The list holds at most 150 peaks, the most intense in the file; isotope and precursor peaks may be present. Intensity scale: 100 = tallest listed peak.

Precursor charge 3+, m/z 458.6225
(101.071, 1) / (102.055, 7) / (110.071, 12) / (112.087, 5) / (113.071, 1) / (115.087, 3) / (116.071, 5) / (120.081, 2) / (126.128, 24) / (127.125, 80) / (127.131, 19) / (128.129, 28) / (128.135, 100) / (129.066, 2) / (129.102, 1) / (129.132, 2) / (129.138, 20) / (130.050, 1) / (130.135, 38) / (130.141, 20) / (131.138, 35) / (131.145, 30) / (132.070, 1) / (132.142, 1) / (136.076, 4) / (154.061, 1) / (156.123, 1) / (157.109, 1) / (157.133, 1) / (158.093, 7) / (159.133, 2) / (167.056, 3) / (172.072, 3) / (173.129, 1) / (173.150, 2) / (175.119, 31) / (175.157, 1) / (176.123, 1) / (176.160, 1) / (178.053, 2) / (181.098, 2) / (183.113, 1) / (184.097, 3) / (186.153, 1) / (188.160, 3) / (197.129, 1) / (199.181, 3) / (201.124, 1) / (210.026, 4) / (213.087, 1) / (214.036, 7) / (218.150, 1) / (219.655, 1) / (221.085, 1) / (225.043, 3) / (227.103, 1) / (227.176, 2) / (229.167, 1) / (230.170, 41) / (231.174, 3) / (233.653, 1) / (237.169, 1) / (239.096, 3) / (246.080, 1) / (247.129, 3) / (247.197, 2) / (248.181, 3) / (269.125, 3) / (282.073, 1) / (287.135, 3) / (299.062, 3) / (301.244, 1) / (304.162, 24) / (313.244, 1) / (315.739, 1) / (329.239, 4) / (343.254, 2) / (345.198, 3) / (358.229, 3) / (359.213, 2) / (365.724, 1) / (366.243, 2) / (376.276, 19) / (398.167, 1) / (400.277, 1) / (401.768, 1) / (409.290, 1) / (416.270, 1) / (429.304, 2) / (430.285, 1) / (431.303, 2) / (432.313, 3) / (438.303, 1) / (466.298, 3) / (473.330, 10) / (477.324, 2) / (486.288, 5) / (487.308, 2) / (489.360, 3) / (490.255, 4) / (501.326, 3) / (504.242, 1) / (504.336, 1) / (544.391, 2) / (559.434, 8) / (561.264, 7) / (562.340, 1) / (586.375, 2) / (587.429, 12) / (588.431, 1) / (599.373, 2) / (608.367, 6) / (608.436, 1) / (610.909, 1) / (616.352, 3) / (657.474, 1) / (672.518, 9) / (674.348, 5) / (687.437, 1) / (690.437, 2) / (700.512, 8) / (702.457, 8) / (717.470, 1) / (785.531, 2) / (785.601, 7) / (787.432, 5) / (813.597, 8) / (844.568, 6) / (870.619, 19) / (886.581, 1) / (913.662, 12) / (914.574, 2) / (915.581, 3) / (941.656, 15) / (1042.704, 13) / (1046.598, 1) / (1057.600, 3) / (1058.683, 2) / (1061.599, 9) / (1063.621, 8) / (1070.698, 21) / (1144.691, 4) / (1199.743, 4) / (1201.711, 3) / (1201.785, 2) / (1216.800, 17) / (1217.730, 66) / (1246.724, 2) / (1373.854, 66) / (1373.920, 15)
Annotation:
* 102.055 = imm. E
* 112.087 = imm. R-NH3
* 126.128 = tag reporter
* 127.125 = tag reporter
* 127.131 = tag reporter
* 128.129 = tag reporter
* 128.135 = tag reporter
* 129.132 = tag reporter
* 129.138 = tag reporter
* 130.135 = tag reporter
* 130.141 = tag reporter
* 131.138 = tag reporter
* 131.145 = tag reporter
* 132.142 = tag reporter iso1
* 157.109 = y1-H2O
* 158.093 = y1-NH3
* 175.119 = y1
* 176.123 = y1 iso1
* 230.170 = cleaved tag
* 231.174 = cleaved tag iso1
* 287.135 = y2-NH3
* 304.162 = y2
* 504.242 = y4
* 559.434 = a1
* 561.264 = y5
* 587.429 = b1
* 588.431 = b1 iso1
* 672.518 = a2
* 674.348 = y6
* 700.512 = b2
* 785.601 = a3
* 787.432 = y7
* 813.597 = b3
* 870.619 = b4
* 913.662 = a5
* 941.656 = b5
* 1042.704 = a6
* 1070.698 = b6
* 1199.743 = b7
* 1373.854 = prec
Best hit: (+229.16)-K(+229.16)LLGAEER (prob. 95%)
Mods: a TMT 6/10/11-plex tag on the N-terminus and a TMT 6/10/11-plex tag on K1
Molecular formula: C55[13C]8H110N14[15N]2O17
Calculated mass: 1372.8444 Da
Cleavages seen: 7 of 7
Taxon: Homo sapiens
Neutral mass: 1372.846 Da

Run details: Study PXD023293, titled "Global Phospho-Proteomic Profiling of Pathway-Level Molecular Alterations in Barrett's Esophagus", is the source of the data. The sample was prepared from Homo sapiens. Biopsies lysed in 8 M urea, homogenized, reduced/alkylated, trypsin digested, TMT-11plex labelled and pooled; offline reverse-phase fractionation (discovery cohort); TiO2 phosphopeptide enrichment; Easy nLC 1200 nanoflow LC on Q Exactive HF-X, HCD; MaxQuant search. The sample: material: esophageal biopsy; multiplexed: Barrett's esophagus, paired adjacent normal and non-Barrett's control biopsies. Protein digestion was performed with trypsin. The instrument in this experiment was Q Exactive HF-X. The software merged each recognised isotope cluster into one peak at charge 1.